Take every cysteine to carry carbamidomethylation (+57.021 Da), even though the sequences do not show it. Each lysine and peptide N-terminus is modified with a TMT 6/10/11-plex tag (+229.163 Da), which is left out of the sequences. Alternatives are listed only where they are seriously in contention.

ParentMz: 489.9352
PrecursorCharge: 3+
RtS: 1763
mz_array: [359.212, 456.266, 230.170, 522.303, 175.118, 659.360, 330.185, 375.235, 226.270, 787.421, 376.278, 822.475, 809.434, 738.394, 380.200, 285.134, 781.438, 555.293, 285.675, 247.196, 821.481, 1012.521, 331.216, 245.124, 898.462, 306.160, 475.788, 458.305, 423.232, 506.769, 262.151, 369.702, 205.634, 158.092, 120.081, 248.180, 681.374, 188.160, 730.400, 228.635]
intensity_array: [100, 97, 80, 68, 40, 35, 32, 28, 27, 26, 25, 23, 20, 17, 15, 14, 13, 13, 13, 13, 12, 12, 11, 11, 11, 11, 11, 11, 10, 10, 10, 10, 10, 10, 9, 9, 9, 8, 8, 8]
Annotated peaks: y1 at 175.118; y2 at 262.151; y3 at 375.235; y4 at 522.303; y5 at 659.360; y5(2+) at 330.185; y6 at 730.400; y7 at 787.421; y9 at 1012.521; y9(2+) at 506.769; y10(2+) at 555.293; b1 at 359.212; b2 at 456.266; b4 at 681.374; b5 at 738.394; b6 at 809.434; y1-17 at 158.092; y2-17 at 245.124; y8-17 at 898.462; a1 at 331.216; a6 at 781.438; int. HF at 285.134; imm. F at 120.081; whole tag at 230.170
Call: EPPQGAHFLSR 99%
Modifications: only the fixed ones; Calculated mass: 1466.7833 Da; Error: +0.3 ppm; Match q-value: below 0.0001; Protein: Dihydrofolate reductase (DHFR, P00374); Location: 82-92; Protein's organism: Homo sapiens; Observed mass: 1466.784 Da

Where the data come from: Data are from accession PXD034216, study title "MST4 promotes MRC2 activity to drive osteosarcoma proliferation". The sample was prepared from Homo sapiens. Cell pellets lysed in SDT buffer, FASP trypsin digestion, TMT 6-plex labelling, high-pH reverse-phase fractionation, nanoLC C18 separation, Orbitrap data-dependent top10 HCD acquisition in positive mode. Experimental condition: strain: SaOS-2; material: osteosarcoma cells; tmt mix: MST4 overexpression and empty vector control, three replicates each. The protein sample was treated with trypsin for digestion. MS2 spectra: HCD, acquired on Orbitrap Fusion.